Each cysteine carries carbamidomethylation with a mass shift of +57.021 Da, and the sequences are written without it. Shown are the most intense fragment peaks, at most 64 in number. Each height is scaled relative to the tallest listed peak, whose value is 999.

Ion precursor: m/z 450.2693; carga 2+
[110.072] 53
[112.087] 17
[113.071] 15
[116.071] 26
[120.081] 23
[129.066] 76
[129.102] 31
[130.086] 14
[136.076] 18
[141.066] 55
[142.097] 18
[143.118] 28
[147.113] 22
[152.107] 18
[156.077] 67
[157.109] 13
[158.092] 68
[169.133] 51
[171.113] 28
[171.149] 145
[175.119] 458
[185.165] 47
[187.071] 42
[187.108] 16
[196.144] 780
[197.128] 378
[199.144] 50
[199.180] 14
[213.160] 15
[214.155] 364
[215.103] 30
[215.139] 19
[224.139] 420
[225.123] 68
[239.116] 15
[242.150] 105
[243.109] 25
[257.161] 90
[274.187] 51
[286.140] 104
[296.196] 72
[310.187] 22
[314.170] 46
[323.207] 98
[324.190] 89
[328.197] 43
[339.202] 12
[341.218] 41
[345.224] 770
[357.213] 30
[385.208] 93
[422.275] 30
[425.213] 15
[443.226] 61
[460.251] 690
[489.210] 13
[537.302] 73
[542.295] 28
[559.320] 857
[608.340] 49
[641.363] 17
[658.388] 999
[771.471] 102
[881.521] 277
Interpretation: QLVVDAVR (prob. 99%)
Modified residues: none | Elemental formula: C39H70N12O12 | Monoisotopic mass: 898.5236 Da | Share of listed intensity explained: 74% | Backbone bonds with an ion: 7 of 7 | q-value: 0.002 | Precursor neutral mass: 898.524 Da | Peptide ends: one end was not made by the enzyme | Residues whose order the peaks leave open: none
Fragment annotation:
| m/z | ion |
|---|---|
| 112.087 | imm R-NH3 |
| 143.118 | int. AV-CO |
| 157.109 | y1-H2O+ |
| 158.092 | y1-NH3+ |
| 171.113 | int. AV |
| 171.149 | int. VV-CO |
| 175.119 | y1+ |
| 185.165 | int. LV-CO |
| 187.071 | int. DA |
| 187.108 | int. VD-CO |
| 199.144 | int. VV |
| 213.160 | int. LV |
| 214.155 | a2+ |
| 215.103 | int. VD |
| 224.139 | b2-H2O+ |
| 225.123 | b2-NH3+ |
| 242.150 | b2+ |
| 257.161 | y2-NH3+ |
| 274.187 | y2+ |
| 286.140 | int. VDA |
| 314.170 | int. VVD |
| 323.207 | b3-H2O+ |
| 324.190 | b3-NH3+ |
| 328.197 | y3-NH3+ |
| 341.218 | b3+ |
| 345.224 | y3+ |
| 385.208 | int. VVDA |
| 422.275 | b4-H2O+ |
| 443.226 | y4-NH3+ |
| 460.251 | y4+ |
| 537.302 | b5-H2O+ |
| 542.295 | y5-NH3+ |
| 559.320 | y5+ |
| 608.340 | b6-H2O+ |
| 641.363 | y6-NH3+ |
| 658.388 | y6+ |
| 771.471 | y7+ |

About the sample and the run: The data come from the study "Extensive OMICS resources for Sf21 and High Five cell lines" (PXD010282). The study's record names Spodoptera frugiperda and Trichoplusia ni. Conditions of this sample: strain: Sf21; material: cells; extract: tryptic peptides, high pH reversed-phase prefractionated; method: MaxQuant Andromeda peak list, HCD FTMS. Cleavage enzyme: trypsin. Multiply charged fragments may be listed at their singly charged m/z, since the data were charge-deconvoluted.